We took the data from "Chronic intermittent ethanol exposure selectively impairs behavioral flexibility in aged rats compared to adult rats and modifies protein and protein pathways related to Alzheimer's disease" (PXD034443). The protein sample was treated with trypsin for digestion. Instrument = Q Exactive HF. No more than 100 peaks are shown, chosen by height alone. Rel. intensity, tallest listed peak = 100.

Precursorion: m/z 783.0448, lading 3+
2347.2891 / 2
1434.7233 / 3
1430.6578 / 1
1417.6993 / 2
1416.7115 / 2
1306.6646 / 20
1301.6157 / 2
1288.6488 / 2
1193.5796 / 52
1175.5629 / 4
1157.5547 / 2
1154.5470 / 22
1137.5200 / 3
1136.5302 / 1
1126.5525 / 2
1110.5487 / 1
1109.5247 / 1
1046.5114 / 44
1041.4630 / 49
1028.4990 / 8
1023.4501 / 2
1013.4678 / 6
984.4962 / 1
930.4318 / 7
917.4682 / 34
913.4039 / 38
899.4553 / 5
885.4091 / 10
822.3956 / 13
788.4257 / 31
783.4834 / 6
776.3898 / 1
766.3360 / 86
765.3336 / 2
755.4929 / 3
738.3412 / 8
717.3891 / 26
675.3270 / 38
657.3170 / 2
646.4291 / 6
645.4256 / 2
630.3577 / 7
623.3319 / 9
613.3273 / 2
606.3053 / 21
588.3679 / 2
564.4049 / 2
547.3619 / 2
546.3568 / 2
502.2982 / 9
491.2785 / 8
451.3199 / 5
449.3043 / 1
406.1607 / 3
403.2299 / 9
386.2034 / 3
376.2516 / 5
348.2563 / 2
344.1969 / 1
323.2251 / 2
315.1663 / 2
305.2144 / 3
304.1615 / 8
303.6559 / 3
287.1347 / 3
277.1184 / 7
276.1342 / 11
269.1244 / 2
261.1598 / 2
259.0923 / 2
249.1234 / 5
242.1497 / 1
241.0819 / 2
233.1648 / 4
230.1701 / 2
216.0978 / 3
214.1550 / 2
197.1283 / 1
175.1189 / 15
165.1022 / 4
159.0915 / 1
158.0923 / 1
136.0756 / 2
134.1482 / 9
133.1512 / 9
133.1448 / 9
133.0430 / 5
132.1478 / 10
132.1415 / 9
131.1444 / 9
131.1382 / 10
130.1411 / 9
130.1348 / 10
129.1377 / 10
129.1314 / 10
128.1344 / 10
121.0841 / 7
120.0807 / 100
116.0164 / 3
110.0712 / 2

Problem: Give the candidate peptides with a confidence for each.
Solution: [TMTpro]-ADDC[Carbamidomethyl]FQLFEEASQVVER
Match confidence: very strong

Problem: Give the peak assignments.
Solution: 120.0807 F immonium, 121.0841 F immonium M+1, 128.1344 reporter, 129.1314 reporter, 129.1377 reporter, 130.1348 reporter, 130.1411 reporter, 131.1382 reporter, 131.1444 reporter, 132.1415 reporter, 132.1478 reporter, 133.0430 C(cam) immonium, 133.1448 reporter, 133.1512 reporter, 134.1482 reporter, 158.0923 y1-NH3+, 175.1189 y1+, 214.1550 int(QL-CO), 216.0978 int(SQ), 233.1648 int(LF-CO), 241.0819 int(EE-H2O), 242.1497 int(QL), 249.1234 int(FE-CO), 259.0923 int(EE), 261.1598 int(LF), 276.1342 int(FQ), 277.1184 int(FE), 287.1347 y2-NH3+, 304.1615 y2+, 305.2144 cleaved tag, 315.1663 int(SQV), 348.2563 a1+, 376.2516 b1+, 386.2034 y3-NH3+, 403.2299 y3+, 406.1607 int(FEE), 491.2785 b2+, 502.2982 y4+, 606.3053 b3+, 613.3273 y5-NH3+, 630.3577 y5+, 717.3891 y6+, 738.3412 a4+, 766.3360 b4+, 788.4257 y7+, 885.4091 a5+, 899.4553 y8-H2O+, 913.4039 b5+, 917.4682 y8+, 1013.4678 a6+, 1023.4501 b6-H2O+, 1028.4990 y9-H2O+, 1041.4630 b6+, 1046.5114 y9+, 1126.5525 a7+, 1136.5302 b7-H2O+, 1137.5200 b7-NH3+, 1154.5470 b7+, 1175.5629 y10-H2O+, 1193.5796 y10+, 1288.6488 y11-H2O+, 1301.6157 b8+, 1306.6646 y11+, 1416.7115 y12-H2O+, 1417.6993 y12-NH3+, 1430.6578 b9+, 1434.7233 y12+

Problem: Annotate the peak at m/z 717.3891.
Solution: At m/z 717.3891: y6+, corresponding to the last 6 residues (SQVVER), charge 1+.

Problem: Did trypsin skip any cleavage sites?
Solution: None were missed.

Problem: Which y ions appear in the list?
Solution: y1, y2, y3, y4, y5, y6, y7, y8, y9, y10, y11 and y12.

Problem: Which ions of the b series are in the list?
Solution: b1, b2, b3, b4, b5, b6, b7, b8 and b9.